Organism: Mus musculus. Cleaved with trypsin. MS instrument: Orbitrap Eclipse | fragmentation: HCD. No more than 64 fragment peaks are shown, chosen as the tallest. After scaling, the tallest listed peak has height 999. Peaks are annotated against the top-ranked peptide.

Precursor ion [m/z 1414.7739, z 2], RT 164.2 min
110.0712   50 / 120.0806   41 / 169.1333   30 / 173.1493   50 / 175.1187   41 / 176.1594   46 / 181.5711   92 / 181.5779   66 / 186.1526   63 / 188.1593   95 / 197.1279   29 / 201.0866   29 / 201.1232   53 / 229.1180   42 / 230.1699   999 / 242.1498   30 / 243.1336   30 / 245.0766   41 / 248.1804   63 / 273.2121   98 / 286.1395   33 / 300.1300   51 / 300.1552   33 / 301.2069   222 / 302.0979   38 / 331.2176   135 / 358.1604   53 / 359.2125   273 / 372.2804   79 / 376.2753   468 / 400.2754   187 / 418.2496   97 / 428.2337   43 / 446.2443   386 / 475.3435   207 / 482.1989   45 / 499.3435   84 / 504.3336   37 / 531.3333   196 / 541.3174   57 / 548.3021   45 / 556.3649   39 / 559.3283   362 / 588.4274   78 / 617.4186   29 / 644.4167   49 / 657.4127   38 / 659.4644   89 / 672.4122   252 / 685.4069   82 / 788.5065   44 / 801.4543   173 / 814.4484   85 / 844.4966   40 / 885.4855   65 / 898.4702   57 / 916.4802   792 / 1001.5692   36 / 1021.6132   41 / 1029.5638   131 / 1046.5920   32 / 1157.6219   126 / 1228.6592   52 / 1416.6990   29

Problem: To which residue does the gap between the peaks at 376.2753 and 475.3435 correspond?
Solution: Gap of 99.0682 observed, consistent with residue mass 99.0684 for valine (V).

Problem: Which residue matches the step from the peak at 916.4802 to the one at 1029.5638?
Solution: For a gap of 113.0836, the match is leucine or isoleucine (L/I), with residue mass 113.0841.

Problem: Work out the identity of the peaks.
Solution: internal-EA 201.0866; internal-SL 201.1232; internal-DI 229.1180; tag ion 230.1699; internal-IQ 242.1498; internal-LE 243.1336; internal-ED 245.0766; internal-LGD 286.1395; internal-ANN 300.1300; internal-VEA 300.1552; internal-GDE 302.0979; a1 331.2176; internal-LED 358.1604; b1 359.2125; y1 376.2753; a2 418.2496; b2-H2O 428.2337; b2 446.2443; y2 475.3435; a3 531.3333; b3-H2O 541.3174; b3 559.3283; y3 588.4274; a4 644.4167; y4 659.4644; b4 672.4122; y5 788.5065; b5 801.4543; b6-H2O 898.4702; b6 916.4802; a7 1001.5692; b7 1029.5638; b8 1157.6219; b9 1228.6592

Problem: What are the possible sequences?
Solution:
- (tmt)-ESLLEDIQANNALGDEVEAIVK(tmt): 0.99

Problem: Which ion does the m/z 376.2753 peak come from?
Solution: Peak m/z 376.2753 -> y1: the last residue (K), charge 1+.